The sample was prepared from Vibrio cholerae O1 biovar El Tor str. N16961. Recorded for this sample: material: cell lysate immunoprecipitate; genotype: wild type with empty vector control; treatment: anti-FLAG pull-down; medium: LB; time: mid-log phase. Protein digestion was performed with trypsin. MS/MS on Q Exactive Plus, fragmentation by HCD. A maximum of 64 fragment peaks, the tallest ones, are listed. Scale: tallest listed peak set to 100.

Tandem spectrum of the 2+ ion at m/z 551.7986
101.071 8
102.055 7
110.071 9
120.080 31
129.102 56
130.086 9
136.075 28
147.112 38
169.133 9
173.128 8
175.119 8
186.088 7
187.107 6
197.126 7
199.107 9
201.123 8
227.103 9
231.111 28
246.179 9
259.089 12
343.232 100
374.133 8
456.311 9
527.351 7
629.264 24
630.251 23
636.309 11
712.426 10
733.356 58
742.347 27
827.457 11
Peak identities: 147.112 y(1), 246.179 y(2), 343.232 y(3), 456.311 y(4), 527.351 y(5), 712.426 y(7), 827.457 y(8), 129.102 y(1)-H2O, 130.086 y(1)-NH3, 374.133 b(3)-NH3, 629.264 b(6)-H2O, 630.251 b(6)-NH3, 742.347 b(7)-H2O, 101.071 a(1), 169.133 int(PV-CO), 197.126 int(PV), 120.080 imm F
Top hit: QFDGQAIPVK (confidence 99%)
Molecular formula: C50H79N13O15
Error: +0.7 ppm
Matched intensity: 65%
Bond coverage: 7 of 9
Taxon: Vibrio cholerae
Neutral mass: 1101.583 Da
Stretches of unproven order: Q1-F2, G4-Q5